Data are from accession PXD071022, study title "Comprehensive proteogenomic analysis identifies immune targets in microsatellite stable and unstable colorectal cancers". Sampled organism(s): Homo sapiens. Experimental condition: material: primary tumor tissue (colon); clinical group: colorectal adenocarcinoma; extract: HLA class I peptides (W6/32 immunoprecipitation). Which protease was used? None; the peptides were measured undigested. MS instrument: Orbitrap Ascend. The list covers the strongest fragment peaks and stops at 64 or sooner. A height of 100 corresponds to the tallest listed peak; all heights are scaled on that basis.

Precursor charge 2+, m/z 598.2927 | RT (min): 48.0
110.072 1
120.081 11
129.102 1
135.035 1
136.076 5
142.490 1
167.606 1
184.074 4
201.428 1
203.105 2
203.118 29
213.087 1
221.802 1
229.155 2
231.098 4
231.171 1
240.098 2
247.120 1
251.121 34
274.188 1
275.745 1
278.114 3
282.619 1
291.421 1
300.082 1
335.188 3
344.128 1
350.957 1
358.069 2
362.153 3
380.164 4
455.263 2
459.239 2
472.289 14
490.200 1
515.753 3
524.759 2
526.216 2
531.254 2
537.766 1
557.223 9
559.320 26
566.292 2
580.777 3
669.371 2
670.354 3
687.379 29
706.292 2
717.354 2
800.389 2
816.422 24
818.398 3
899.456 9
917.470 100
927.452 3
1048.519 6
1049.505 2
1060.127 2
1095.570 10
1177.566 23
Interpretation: FMTEQSPTRV (prob. 0.99)
Modifications: none
Chemical formula: C51H82N14O17S
Monoisotopic mass: 1194.5703 Da
Error: +0.5 ppm
Cleavages seen: 7 of 9
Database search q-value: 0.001
From protein: Beta-glucuronidase (GUSB, P08236)
Position in protein: 592-601
Organism: Homo sapiens
Measured neutral mass: 1194.571 Da
Residues whose order the peaks leave open: P7-T8, R9-V10
Annotated peaks:
m/z 274.188: y2+
m/z 472.289: y4+
m/z 559.320: y5+
m/z 687.379: y6+
m/z 816.422: y7+
m/z 917.470: y8+
m/z 459.239: y8++
m/z 1048.519: y9+
m/z 524.759: y9++
m/z 380.164: b3+
m/z 455.263: y4-NH3+
m/z 669.371: y6-H2O+
m/z 670.354: y6-NH3+
m/z 335.188: y6-H2O++
m/z 899.456: y8-H2O+
m/z 515.753: y9-H2O++
m/z 362.153: b3-H2O+
m/z 706.292: b6-H2O+
m/z 251.121: a2+
m/z 203.105: internal TE-CO
m/z 213.087: internal TE-H2O
m/z 231.098: internal TE
m/z 490.200: internal MTEQ
m/z 120.081: imm(F)